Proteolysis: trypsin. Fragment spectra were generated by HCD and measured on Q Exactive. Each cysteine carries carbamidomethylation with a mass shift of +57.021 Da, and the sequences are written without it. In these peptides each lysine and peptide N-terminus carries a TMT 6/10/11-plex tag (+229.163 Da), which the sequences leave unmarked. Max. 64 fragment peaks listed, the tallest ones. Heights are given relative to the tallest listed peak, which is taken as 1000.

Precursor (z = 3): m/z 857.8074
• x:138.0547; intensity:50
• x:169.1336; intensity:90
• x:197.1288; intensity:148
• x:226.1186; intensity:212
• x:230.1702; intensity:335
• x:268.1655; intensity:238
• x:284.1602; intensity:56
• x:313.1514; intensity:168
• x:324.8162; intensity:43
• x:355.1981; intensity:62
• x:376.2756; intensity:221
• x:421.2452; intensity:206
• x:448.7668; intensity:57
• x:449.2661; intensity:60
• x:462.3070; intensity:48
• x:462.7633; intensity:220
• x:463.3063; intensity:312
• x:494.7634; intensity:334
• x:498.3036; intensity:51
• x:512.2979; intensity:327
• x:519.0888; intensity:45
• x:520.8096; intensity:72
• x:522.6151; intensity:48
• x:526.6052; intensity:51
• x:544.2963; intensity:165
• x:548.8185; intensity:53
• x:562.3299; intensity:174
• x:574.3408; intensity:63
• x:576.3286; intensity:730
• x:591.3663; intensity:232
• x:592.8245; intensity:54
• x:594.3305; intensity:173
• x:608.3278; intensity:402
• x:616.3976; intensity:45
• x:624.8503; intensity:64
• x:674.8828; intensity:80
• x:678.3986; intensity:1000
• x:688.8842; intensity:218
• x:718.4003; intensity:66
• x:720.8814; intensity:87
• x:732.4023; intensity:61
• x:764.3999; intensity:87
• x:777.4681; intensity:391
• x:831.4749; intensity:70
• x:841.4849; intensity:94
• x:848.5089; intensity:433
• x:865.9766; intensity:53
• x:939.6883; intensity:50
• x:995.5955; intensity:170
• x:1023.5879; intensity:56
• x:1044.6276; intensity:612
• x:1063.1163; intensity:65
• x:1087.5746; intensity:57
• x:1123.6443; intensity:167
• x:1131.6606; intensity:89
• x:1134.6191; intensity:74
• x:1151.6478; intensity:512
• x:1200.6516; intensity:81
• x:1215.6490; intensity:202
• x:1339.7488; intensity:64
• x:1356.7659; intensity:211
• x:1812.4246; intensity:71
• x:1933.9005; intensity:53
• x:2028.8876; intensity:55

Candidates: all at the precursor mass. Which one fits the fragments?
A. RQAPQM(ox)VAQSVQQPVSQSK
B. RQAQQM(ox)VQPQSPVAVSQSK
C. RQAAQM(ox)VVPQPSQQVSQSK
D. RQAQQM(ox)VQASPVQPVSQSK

B
Series b and y, matched ions: 5 for A, 18 for B, 5 for C and 14 for D.

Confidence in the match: 99%
Peak assignments: 169.13 is internal PV-CO | 197.13 is internal PV | 226.12 is internal QP | 230.17 is cleaved tag | 268.17 is internal PVA | 284.16 is internal SPV | 313.15 is internal PQS | 355.20 is internal SPVA | 376.28 is y(1)+ | 421.25 is b(5)++ | 463.31 is y(2)+ | 494.76 is b(6)++ | 544.30 is b(7)++ | 574.34 is y(3)-NH3+ | 591.37 is y(3)+ | 608.33 is b(8)++ | 678.40 is y(4)+ | 720.88 is b(10)++ | 764.40 is b(11)++ | 777.47 is y(5)+ | 831.47 is y(6)-NH3+ | 841.48 is b(5)+ | 848.51 is y(6)+ | 865.98 is y(14)++ | 1023.59 is b(7)-CH4SO+ | 1044.63 is y(8)+ | 1131.66 is y(9)+ | 1151.65 is b(8)-CH4SO+ | 1215.65 is b(8)+ | 1339.75 is y(11)-NH3+ | 1356.77 is y(11)+